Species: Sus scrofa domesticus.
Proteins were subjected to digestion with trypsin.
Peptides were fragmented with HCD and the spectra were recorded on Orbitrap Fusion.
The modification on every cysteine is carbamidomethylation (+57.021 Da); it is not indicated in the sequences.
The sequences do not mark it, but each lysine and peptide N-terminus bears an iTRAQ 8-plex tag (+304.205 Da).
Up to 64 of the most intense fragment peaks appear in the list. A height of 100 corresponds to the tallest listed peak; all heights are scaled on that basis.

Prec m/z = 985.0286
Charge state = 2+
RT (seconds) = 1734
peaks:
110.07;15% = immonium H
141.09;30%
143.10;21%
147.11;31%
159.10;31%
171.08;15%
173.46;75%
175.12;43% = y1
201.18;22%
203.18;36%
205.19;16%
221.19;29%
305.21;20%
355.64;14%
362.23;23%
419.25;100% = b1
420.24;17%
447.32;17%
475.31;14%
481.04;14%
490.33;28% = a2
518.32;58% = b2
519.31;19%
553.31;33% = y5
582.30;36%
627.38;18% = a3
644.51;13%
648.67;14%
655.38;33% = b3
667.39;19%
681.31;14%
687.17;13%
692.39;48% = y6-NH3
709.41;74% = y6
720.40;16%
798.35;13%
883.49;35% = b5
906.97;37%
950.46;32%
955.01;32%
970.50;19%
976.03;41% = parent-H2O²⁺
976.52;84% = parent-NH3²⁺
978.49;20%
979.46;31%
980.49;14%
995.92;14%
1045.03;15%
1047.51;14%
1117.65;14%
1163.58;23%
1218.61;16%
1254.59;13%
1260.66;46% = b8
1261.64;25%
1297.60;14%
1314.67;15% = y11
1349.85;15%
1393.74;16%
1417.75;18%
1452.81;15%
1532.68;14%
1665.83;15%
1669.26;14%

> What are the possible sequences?
NVHVEVYDRPSPPR (99%)

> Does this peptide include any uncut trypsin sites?
Zero missed sites.

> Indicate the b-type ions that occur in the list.
b1, b2, b3, b5 and b8.

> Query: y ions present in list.
y1, y5, y6 and y11.

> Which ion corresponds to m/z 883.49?
Peak m/z 883.49 -> b5: the first 5 residues (NVHVE), charge 1+.